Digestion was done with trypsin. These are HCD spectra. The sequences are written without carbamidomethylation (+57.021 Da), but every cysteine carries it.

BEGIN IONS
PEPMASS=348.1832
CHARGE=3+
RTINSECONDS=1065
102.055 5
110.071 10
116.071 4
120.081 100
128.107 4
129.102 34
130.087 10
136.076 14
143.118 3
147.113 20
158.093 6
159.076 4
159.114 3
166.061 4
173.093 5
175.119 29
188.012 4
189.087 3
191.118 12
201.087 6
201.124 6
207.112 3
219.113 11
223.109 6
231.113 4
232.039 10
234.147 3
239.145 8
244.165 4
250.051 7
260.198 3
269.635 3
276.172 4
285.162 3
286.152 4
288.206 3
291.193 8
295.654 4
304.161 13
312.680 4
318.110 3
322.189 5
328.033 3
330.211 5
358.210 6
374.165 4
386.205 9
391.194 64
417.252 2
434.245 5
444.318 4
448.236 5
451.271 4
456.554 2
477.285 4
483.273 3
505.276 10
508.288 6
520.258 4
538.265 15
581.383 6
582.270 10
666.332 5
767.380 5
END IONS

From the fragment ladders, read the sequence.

The uncharged mass of the precursor at m/z 348.1832 (3+) is 1041.528 Da.

From the C-terminus, the y series, with water plus one proton (19.018) as its origin:
y1 175.119: +156.101 = R
y2 304.161: +129.042 = E
y3 391.194: +87.033 = S
y4 538.265: +147.071 = F
y? 666.332: +128.067 = a gap consistent with Q, or A + G
y? 767.380: +101.048 = T
End of the y ladder to MH+: 275.16 = a gap consistent with F + K

For the b series, read from the N-terminus and start from a proton (1.007):
b2 276.172: +275.165 = a gap consistent with F + K
b4 434.245: +158.073 = a gap consistent with A + S, or G + T
b5 505.276: +71.031 = A

The complement of y 666.332 lies 57.03 from b 434.245: G

That gives <gap 275.165>TGAFSER; these steps do not settle the rest.

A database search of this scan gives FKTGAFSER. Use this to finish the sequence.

275.165 Da is FK, whose residues add up to 275.163.
The whole peptide comes to 1041.524 Da, against 1041.528 measured.

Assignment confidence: 99%
Peak identities: 102.055 imm. E, 120.081 imm. F, 158.093 y(1)-NH3+, 159.076 TG internal, 175.119 y(1)+, 191.118 AF-CO internal, 219.113 AF internal, 269.635 y(4)++, 276.172 b(2)+, 286.152 y(2)-H2O+, 304.161 y(2)+, 358.210 KTGA internal, 374.165 y(3)-NH3+, 391.194 y(3)+, 434.245 b(4)+, 448.236 y(8)++, 477.285 a(5)+, 505.276 b(5)+, 520.258 y(4)-H2O+, 538.265 y(4)+, 666.332 y(6)+, 767.380 y(7)+